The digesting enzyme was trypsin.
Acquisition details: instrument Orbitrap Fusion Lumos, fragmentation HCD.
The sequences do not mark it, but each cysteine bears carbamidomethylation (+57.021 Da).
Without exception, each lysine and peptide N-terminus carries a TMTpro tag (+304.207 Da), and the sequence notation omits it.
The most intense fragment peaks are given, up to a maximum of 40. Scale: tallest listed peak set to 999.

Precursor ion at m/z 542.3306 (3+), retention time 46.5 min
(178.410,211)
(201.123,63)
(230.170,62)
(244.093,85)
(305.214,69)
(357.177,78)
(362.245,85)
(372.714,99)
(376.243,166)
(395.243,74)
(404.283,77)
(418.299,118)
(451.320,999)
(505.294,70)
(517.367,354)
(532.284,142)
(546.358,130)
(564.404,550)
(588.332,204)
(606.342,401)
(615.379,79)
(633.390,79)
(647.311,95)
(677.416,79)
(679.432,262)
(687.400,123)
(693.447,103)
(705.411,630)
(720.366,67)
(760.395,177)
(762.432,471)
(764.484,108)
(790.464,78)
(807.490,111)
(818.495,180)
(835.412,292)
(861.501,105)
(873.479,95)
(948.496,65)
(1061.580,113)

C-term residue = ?
That is lysine (K).

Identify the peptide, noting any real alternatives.
LQSEVAELK
Chance of being right: 0.99

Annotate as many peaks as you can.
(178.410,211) ?
(201.123,63) ?
(230.170,62) ?
(244.093,85) ?
(305.214,69) cleaved tag
(357.177,78) ?
(362.245,85) ?
(372.714,99) ?
(376.243,166) ?
(395.243,74) ?
(404.283,77) ?
(418.299,118) b1
(451.320,999) y1
(505.294,70) ?
(517.367,354) ?
(532.284,142) ?
(546.358,130) b2
(564.404,550) y2
(588.332,204) ?
(606.342,401) ?
(615.379,79) b3-H2O
(633.390,79) b3
(647.311,95) ?
(677.416,79) ?
(679.432,262) ?
(687.400,123) ?
(693.447,103) y3
(705.411,630) ?
(720.366,67) ?
(760.395,177) ?
(762.432,471) b4
(764.484,108) y4
(790.464,78) ?
(807.490,111) ?
(818.495,180) ?
(835.412,292) ?
(861.501,105) b5
(873.479,95) ?
(948.496,65) ?
(1061.580,113) b7
Further peaks fit a co-eluting peptide: EATVIQDLK [z=3] - b2 505.294, b3 606.342, y3 679.432, b4 705.411, y4 807.490, b5 818.495